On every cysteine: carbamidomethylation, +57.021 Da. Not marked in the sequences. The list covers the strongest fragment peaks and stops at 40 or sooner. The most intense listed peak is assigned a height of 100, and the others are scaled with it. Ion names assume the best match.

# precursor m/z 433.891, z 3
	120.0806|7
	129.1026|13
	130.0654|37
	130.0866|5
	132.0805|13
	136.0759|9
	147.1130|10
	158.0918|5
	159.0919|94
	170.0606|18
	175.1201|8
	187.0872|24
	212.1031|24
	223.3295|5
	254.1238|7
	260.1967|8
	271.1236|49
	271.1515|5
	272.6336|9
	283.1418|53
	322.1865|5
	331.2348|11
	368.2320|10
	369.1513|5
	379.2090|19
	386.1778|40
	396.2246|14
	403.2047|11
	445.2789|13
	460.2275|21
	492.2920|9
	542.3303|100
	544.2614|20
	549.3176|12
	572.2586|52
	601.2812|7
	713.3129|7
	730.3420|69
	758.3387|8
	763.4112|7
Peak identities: 129.10 -> y1-18; 130.09 -> y1-17; 147.11 -> y1; 159.09 -> imm(W); 212.10 -> int(PN); 254.12 -> b2-17; 260.20 -> y2; 271.15 -> b2; 283.14 -> int(PNA); 331.23 -> y3; 369.15 -> b3-17; 386.18 -> b3; 396.22 -> int(PNAL); 445.28 -> y4; 542.33 -> y5; 544.26 -> a4; 572.26 -> b4; 730.34 -> a5; 758.34 -> b5
ID: NRDWWPNALK (0.99)
Mods: none; Share of listed intensity explained: 65%; Bond coverage: 8 of 9; Protein: Catalase-peroxidase (katG, A0A2J8CR15); Precursor neutral mass: 1298.651 Da; Order not shown by the fragments: N1-R2

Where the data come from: Sample origin: Verticillium dahliae JR2. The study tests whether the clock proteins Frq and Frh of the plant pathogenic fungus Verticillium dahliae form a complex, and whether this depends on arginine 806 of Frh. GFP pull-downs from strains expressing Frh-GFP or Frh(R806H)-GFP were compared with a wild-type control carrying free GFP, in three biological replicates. Sample details: strain: JR2; material: mycelium; medium: simulated xylem medium; time: 2 days; extract: GFP pull-down eluate. Peptides were produced with trypsin as the protease. MS/MS acquired on Q Exactive HF. Where isotope peaks gave a fragment's charge, it was converted to its singly charged m/z.